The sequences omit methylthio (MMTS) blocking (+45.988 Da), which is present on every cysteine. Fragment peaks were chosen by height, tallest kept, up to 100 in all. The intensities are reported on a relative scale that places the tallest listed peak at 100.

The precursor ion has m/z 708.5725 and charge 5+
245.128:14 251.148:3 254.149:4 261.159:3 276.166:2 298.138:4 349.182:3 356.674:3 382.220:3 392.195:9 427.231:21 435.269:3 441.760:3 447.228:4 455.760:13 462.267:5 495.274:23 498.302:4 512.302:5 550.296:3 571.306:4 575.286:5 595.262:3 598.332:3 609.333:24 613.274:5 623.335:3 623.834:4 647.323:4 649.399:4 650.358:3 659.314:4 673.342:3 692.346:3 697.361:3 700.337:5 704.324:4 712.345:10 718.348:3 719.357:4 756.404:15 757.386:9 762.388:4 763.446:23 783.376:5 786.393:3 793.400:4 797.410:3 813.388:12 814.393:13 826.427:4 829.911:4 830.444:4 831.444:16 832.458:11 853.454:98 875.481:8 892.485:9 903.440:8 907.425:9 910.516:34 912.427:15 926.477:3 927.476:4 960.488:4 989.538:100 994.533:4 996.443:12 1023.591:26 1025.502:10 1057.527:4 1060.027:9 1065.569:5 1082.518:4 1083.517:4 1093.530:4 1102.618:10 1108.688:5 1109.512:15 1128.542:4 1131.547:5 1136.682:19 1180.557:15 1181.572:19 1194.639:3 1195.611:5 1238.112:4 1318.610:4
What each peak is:
ion	m/z
y7	853.454
y5	609.333
y7++	427.231
b7	831.444
b10	1180.557
y6	756.404
y2-NH3	245.128
internal PFF	392.195
y4	462.267
b6-H2O	700.337
b9	1093.530
b8-H2O	960.488
b5	647.323
b6	718.348
y3	349.182
Proposed sequence: KQQFDAIFDSLDKQHAGSLSSAVLVPFFLSSR
Chance of being right: 90%
Modifications: none | Formula: C161H248N42O48 | Monoisotopic mass: 3537.8256 Da | Intensity explained: 28% | Backbone bonds with an ion: 10 of 31 | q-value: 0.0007 | Protein match: EH domain-containing and endocytosis protein 1 (EDE1, P34216) | Neutral mass: 3537.826 Da | Order not shown by the fragments: K1-D5, F8-D9, L11-V25, S30-R32
Probable co-eluting peptide: HLNM(ox)TVAELFLDIHAIYEEQQGSR (4+), giving b2 251.148, y4 447.228, y5 575.286, b5 613.274, b6 712.345, b7 783.376, b8 912.427, y8 996.443, b9 1025.502

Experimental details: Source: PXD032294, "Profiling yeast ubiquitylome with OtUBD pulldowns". The sample was sourced from Saccharomyces cerevisiae. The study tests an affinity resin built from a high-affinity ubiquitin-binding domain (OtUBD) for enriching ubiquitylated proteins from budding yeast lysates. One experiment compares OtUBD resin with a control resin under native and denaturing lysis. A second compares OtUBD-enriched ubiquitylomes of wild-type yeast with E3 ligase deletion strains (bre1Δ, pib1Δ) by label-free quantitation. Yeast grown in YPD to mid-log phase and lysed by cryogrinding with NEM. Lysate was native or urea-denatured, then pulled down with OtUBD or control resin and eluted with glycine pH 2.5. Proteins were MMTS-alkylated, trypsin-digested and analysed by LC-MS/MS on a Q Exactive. The peptides come from proteins digested with trypsin. Data were collected on Q Exactive.